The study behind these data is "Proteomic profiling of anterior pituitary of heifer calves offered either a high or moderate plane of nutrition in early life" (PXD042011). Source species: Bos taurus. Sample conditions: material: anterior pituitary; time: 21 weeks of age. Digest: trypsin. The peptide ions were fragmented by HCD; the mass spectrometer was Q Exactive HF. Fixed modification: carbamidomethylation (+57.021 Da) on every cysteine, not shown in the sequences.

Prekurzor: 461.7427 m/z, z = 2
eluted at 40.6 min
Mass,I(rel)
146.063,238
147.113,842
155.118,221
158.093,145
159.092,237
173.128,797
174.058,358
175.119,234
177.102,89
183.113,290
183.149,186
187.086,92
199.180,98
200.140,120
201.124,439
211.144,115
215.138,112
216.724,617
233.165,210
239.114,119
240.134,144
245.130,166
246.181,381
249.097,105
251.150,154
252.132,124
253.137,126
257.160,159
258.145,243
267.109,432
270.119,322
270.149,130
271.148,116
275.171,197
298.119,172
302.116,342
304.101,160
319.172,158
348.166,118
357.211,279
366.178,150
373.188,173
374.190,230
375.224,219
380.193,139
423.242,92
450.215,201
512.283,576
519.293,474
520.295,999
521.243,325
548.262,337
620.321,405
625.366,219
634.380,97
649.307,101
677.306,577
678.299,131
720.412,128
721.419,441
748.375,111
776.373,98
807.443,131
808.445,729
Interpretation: [-17.0265]-QWLHEVK (0.99)
Molecular formula: C44H63N11O11 | Precursor error: -0.0 ppm | Intensity explained: 27% | Measured neutral mass: 921.471 Da
Fragment ions:
147.113,y1
159.092,immonium W
246.181,y2
298.119,b2
348.166,int(HEV-H2O)
357.211,y3-H2O
366.178,int(HEV)
375.224,y3
380.193,int(LHE)
512.283,y4
548.262,b4
625.366,y5
649.307,a5
677.306,b5
748.375,a6
776.373,b6